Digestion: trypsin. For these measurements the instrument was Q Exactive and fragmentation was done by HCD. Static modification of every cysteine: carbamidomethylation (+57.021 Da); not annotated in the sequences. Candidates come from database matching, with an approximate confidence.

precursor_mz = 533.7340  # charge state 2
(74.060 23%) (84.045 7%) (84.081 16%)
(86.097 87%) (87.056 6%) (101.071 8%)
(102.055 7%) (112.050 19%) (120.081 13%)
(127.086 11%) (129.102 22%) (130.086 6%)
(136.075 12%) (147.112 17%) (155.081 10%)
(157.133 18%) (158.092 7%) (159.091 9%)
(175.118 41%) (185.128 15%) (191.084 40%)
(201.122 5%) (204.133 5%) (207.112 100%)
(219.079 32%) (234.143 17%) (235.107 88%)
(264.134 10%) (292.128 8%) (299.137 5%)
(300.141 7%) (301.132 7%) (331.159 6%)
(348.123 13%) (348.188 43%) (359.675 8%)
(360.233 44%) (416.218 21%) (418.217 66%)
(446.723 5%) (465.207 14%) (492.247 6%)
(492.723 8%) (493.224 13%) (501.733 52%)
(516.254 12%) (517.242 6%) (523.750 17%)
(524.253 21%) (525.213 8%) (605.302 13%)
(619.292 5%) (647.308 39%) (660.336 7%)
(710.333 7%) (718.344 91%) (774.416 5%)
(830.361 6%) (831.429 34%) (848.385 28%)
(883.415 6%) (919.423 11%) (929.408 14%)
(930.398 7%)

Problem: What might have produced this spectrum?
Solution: M(+15.99)AENAWNSK
P(correct): 0.99

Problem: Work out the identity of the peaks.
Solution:
precursor-CH4SO++	501.73
y3	348.19
a2	191.08
b2	219.08
y7	848.39
y1-H2O	129.10
y1	147.11
y2	234.14
Imm-K-NH3	84.08
b3	348.12
y5	605.30
y4-H2O	516.25
y8	919.42
b2-CH4SO	155.08
Imm-W	159.09
Imm-E	102.06
Imm-E-H2O	84.05
y1-NH3	130.09
Imm-N	87.06
y3-NH3	331.16
y4-NH3	517.24